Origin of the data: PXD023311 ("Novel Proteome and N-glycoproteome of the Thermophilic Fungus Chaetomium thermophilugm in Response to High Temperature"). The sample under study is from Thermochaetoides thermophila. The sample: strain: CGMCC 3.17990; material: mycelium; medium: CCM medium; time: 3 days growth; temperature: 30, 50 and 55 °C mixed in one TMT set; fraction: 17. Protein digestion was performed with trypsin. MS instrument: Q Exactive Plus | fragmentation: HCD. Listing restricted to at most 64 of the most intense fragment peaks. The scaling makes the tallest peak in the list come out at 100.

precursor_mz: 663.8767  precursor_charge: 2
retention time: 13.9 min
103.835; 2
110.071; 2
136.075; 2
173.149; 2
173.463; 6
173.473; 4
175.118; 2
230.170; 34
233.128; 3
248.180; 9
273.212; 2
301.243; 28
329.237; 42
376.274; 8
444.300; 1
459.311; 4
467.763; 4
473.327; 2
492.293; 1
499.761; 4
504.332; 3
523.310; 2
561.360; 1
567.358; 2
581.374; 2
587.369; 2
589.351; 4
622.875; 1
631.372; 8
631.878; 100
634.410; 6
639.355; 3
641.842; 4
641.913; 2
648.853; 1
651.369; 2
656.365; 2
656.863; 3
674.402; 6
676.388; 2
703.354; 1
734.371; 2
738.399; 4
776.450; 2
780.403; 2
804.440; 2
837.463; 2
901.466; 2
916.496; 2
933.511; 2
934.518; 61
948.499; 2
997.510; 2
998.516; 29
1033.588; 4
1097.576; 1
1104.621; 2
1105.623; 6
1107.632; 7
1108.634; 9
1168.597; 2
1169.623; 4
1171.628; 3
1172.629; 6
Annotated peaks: 376.274: y1 +K[TMT6plex], 523.310: y2 +M[Oxidation], 651.369: y3 +Q, 738.399: y4 +S, 901.466: y5 +Y, 998.516: y6 +P, 499.761: y6^2, 329.237: b1 +[TMT6plex]-V, 589.351: b3 +PY, 676.388: b4 +S, 804.440: b5 +Q, 459.311: y2-64, 587.369: y3-64, 674.402: y4-64, 837.463: y5-64, 934.518: y6-64, 467.763: y6-64^2, 301.243: a1, 561.360: a3, 776.450: a5, 631.878: precursor-64^2, 136.075: Y immonium, 230.170: tag ion
First choice: [TMT6plex]-VPYSQM[Oxidation]K[TMT6plex] (confidence 99%)
Calculated monoisotopic mass: 1325.7419 Da
Mass error: -2.3 ppm
Explained intensity: 73%
Bond coverage: 6 of 6
Neutral mass: 1325.739 Da
Order taken from the database: none